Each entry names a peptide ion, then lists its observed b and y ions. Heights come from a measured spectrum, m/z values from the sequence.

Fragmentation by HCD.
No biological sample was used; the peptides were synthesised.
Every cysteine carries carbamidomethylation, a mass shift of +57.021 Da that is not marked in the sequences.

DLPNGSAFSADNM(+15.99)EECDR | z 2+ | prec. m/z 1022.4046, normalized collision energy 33
[175.119,33] y1
[229.118,6] b2
[290.146,5] y2
[450.177,22] y3
[497.235,6] b5
[579.219,15] y4
[584.267,3] b6
[655.305,4] b7
[695.256,2] y11(2+)
[708.262,12] y5
[802.373,4] b8
[855.297,8] y6
[908.349,100] y16(2+)
[969.340,32] y7
[1084.367,30] y8
[1155.404,33] y9
[1242.436,63] y10
[1389.505,43] y11
[1460.542,24] y12
[1547.574,9] y13
[1604.595,11] y14
[1718.638,5] y15
[1815.691,3] y16

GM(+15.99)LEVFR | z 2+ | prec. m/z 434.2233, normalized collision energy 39
[175.119,71] y1
[205.064,49] b2
[318.148,3] b3
[322.187,29] y2
[421.256,66] y3
[550.298,70] y4
[663.382,100] y5

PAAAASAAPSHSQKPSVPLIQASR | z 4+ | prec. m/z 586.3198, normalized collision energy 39
[167.098,1] y3(2+)
[169.097,73] b2
[175.119,28] y1
[240.134,72] b3
[262.151,8] y2
[287.669,2] y5(2+)
[311.171,36] b4
[333.188,19] y3
[382.208,14] b5
[392.737,34] y7(2+)
[458.237,1] b15(3+)
[461.247,53] y4
[466.733,1] b11(2+)
[469.241,12] b6
[487.248,2] b16(3+)
[540.278,11] b7
[574.331,70] y5
[611.315,7] b8
[638.326,3] b14(2+)
[687.415,34] y6
[708.367,2] b9
[723.387,1] b23(3+)
[774.436,3] y14(2+)
[784.468,100] y7
[817.952,2] y15(2+)
[866.479,11] y16(2+)
[883.536,3] y8
[901.997,2] y17(2+)
[937.516,3] y18(2+)
[970.568,4] y9
[981.032,2] y19(2+)
[1067.621,29] y10
[1195.716,4] y11
[1410.806,4] y13

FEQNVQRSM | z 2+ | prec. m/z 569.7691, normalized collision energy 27
[150.058,6] y1
[237.090,13] y2
[277.118,54] b2
[310.663,2] y5(2+)
[367.684,1] y6(2+)
[393.191,43] y3
[405.177,18] b3
[431.714,24] y7(2+)
[451.728,9] b7(2+)
[495.244,7] b8(2+)
[496.235,5] y8(2+)
[519.220,13] b4
[521.250,92] y4
[618.288,15] b5
[620.318,38] y5
[734.361,77] y6
[746.347,3] b6
[862.420,100] y7
[902.448,9] b7
[989.480,3] b8
[991.463,15] y8